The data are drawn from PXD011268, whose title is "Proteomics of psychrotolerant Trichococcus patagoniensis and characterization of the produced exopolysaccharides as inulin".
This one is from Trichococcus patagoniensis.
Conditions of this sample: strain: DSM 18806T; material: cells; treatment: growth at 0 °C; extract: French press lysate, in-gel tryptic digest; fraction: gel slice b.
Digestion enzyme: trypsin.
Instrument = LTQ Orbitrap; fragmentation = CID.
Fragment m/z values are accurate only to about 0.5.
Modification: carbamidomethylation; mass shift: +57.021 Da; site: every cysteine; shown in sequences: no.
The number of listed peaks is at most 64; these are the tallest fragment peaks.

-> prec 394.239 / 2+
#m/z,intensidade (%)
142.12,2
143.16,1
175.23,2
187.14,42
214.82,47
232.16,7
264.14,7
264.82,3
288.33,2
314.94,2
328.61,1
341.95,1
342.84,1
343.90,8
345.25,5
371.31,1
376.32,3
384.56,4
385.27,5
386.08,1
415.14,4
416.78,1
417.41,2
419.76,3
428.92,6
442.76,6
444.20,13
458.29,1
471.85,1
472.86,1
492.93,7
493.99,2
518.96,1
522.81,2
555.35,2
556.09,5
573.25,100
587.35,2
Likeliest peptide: TIEVLGR
Match confidence: near certain, 98%
Chemical formula: C34H62N10O11 | Monoisotopic mass: 786.4600 Da | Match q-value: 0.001 | Protein's organism: Trichococcus patagoniensis | Neutral mass: 786.463 Da | Order not shown by the fragments: T1-I2, G6-R7
Peak identities: 187.14 (a2); 214.82 (b2); 232.16 (y2); 343.90 (b3 or y6(2+)); 345.25 (y3); 385.27 (parent-H2O(2+)); 415.14 (a4); 444.20 (y4); 573.25 (y5)